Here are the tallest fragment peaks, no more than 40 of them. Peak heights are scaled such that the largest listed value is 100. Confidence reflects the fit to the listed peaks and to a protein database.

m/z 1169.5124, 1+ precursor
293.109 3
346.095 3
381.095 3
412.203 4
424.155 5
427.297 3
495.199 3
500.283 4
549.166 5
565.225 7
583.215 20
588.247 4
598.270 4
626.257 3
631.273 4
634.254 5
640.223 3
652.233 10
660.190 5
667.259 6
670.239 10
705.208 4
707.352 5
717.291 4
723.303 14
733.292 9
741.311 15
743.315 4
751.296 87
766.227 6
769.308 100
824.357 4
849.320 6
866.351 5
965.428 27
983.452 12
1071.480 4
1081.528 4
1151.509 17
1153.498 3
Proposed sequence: GEHGDSSVPVW - 99%
Modifications: none; Monoisotopic mass: 1168.5149 Da; Matched intensity: 64%; Precursor neutral mass: 1168.505 Da; Residues the ladder does not order: G1-E2, H3-S7
Assigned peaks: y4 500.283; b7-H2O 652.233; b7 670.239; a8 741.311; b8-H2O 751.296; b8 769.308; b9 866.351; b10 965.428; y9 983.452; prec-H2O 1151.509

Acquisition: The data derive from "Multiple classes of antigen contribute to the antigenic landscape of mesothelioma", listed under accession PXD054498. Organism: Homo sapiens. The sample: material: pleural effusion cells; clinical group: epithelioid malignant pleural mesothelioma; extract: HLA class I peptides (W6/32 immunoprecipitation). The peptides were analyzed without enzymatic digestion. The data come from Bruker Daltonics timsTOF series.